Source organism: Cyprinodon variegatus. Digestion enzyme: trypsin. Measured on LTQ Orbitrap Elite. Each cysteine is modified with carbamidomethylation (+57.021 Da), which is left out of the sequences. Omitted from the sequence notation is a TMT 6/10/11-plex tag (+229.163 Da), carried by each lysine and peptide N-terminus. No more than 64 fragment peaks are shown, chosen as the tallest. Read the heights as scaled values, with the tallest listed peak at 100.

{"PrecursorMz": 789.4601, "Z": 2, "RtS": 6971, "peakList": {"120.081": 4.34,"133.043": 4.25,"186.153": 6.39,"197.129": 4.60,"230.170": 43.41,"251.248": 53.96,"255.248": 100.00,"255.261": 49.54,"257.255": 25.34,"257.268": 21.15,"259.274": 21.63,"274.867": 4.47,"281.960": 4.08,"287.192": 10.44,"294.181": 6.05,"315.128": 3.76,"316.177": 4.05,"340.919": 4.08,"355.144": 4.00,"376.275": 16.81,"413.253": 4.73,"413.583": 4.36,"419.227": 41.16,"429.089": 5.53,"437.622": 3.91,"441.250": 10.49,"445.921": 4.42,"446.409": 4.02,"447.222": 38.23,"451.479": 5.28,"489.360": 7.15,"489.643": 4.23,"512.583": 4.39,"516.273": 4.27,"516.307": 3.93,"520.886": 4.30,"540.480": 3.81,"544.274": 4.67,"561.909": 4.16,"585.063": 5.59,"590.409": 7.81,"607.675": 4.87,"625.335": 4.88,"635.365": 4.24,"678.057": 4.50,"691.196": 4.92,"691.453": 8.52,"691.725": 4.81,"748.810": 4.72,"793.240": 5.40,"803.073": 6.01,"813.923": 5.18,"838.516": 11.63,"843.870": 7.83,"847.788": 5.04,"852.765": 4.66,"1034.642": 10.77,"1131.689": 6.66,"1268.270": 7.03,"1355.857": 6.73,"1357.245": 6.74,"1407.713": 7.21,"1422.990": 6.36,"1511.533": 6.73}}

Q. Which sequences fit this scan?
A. GCPPVFTTLK
Match probability: 0.99

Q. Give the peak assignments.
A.
120.081 → imm. F
133.043 → imm. C(cam)
230.170 → tag ion
287.192 → b1+
294.181 → internal PPV
355.144 → internal CPP
376.275 → y1+
419.227 → a2+
441.250 → internal PPVF
447.222 → b2+
489.360 → y2+
516.273 → a3+
544.274 → b3+
590.409 → y3+
691.453 → y4+
838.516 → y5+
1034.642 → y7+
1131.689 → y8+

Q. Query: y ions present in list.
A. y1, y2, y3, y4, y5, y7 and y8.